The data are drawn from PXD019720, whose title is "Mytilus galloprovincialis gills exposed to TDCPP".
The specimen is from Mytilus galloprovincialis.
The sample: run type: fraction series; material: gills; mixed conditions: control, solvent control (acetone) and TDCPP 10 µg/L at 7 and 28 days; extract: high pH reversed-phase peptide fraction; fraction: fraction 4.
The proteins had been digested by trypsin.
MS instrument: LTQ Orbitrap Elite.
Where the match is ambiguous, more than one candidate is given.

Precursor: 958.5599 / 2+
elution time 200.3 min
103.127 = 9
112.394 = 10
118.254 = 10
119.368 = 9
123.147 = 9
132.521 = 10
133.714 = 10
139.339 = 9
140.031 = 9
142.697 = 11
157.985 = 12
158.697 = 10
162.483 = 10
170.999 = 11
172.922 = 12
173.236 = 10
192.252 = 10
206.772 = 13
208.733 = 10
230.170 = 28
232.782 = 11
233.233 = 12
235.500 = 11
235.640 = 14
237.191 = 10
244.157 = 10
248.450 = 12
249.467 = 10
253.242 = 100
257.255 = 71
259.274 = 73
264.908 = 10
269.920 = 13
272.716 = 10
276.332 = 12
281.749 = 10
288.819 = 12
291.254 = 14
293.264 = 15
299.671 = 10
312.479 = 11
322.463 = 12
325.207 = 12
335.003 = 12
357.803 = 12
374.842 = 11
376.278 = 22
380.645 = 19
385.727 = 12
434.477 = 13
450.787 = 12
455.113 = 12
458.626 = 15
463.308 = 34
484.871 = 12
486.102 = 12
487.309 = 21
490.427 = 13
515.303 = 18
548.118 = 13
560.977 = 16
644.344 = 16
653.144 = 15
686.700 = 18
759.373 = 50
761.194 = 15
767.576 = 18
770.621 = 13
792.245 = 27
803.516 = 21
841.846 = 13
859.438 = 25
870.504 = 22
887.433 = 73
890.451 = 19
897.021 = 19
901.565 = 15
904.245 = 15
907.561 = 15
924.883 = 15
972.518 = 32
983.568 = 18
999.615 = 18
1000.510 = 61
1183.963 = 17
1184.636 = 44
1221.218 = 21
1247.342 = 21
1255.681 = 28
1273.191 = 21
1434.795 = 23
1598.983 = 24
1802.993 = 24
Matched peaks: 376.278 y1 +K[TMT6plex] | 463.308 y2 +S | 803.516 y6 | 515.303 b3 +[TMT6plex]-DGL | 644.344 b4 +E | 759.373 b5 +D | 887.433 b6 +Q | 1000.510 b7 +L | 1184.636 b9 +LA | 1255.681 b10 +A | 487.309 a3 | 859.438 a6 | 972.518 a7 | 230.170 cleaved tag
Candidate sequences: {"[TMT6plex]-DGLEDQLLAAVVSK[TMT6plex]": 0.99}
PTMs: a TMT 6/10/11-plex tag on the N-terminus and a TMT 6/10/11-plex tag on K14; Theoretical neutral mass: 1915.1032 Da; Matched intensity: 27%; Backbone bonds with an ion: 10 of 13